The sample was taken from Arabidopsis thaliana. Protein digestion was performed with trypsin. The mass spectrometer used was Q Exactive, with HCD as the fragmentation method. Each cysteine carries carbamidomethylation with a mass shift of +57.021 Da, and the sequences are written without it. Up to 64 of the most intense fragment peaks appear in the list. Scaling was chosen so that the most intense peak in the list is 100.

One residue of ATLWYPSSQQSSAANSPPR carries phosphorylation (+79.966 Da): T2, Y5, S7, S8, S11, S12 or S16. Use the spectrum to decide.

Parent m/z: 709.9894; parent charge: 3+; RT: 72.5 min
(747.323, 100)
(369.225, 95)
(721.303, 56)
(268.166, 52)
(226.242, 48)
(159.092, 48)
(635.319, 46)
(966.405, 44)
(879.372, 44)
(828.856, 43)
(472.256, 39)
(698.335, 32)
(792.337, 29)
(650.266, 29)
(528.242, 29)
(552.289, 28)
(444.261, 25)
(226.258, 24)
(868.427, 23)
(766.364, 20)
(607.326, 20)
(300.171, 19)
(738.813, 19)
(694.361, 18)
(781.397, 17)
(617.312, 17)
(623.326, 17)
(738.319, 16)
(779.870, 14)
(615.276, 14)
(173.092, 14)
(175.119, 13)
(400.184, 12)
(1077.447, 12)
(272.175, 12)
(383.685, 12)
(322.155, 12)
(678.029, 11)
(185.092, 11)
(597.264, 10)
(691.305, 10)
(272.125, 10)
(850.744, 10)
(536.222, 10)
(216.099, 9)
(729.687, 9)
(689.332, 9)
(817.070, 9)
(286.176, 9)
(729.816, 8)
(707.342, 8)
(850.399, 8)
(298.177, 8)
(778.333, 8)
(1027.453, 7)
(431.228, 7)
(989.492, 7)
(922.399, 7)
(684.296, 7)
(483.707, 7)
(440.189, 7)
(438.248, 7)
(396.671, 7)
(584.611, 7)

The modification is assigned to S16: ATLWYPSSQQSSAANS[+79.9663]PPR. Localization to S16 is in line with y5 at 650.266, y6 at 721.303 and y7 at 792.337; localization to S12 is not. y6 at 721.303, y7 at 792.337 and y8 at 879.372: consistent with S16, not with S11. y6 at 721.303, y8 at 879.372 and y9 at 966.405: consistent with S16, not with S8.

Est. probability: 99%
Peaks accounted for: 175.119 y1, 272.175 y2, 369.225 y3, 536.222 y4, 650.266 y5, 721.303 y6, 792.337 y7, 396.671 y7^2, 879.372 y8, 440.189 y8^2, 966.405 y9, 483.707 y9^2, 747.323 y14^2, 828.856 y15^2, 173.092 b2, 286.176 b3, 472.256 b4, 635.319 b5, 438.248 y4-98, 552.289 y5-98, 623.326 y6-98, 694.361 y7-98, 781.397 y8-98, 868.427 y9-98, 698.335 y14-98^2, 738.319 y14-18^2, 738.813 y14-17^2, 779.870 y15-98^2, 268.166 b3-18, 617.312 b5-18, 444.261 a4, 607.326 a5, 185.092 internal PS, 216.099 internal SQ, 272.125 internal PSS, 300.171 internal LW, 400.184 internal PSSQ, 528.242 internal PSSQQ, 615.276 internal PSSQQS, 159.092 imm W